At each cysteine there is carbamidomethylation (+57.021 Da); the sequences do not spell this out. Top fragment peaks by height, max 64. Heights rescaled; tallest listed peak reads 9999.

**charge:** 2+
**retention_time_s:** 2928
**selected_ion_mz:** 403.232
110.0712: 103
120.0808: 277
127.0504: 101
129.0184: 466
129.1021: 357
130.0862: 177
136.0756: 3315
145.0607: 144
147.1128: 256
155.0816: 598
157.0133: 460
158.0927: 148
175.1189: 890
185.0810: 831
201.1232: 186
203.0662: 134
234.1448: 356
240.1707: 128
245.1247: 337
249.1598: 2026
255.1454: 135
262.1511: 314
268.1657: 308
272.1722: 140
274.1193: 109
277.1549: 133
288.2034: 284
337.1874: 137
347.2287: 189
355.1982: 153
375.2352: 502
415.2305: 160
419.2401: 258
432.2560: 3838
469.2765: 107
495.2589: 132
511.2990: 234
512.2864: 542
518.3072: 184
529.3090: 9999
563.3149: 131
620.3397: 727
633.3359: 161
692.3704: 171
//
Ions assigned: 136.0756 immonium Y, 155.0816 internal PG, 158.0927 y1-NH3, 175.1189 y1, 201.1232 internal IS, 245.1247 y2-NH3, 249.1598 a2, 262.1511 y2, 268.1657 internal PGI, 277.1549 b2, 355.1982 internal PGIS, 375.2352 y3, 415.2305 y4-NH3, 432.2560 y4, 511.2990 y5-H2O, 512.2864 y5-NH3, 529.3090 y5, 692.3704 y6
Best match: LYPGISR
ID confidence: firm, 99%
Calculated mass: 804.4494 Da; Order taken from the database: none

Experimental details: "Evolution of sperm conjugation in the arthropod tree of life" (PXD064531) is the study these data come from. Recorded for this sample: organism: Cuerna striata; material: spermatostyles (pooled from several males); extract: SDS-PAGE gel slice, in-gel tryptic digest; fraction: gel slice 2. The protein sample was treated with trypsin for digestion. MS used: Orbitrap Fusion Lumos.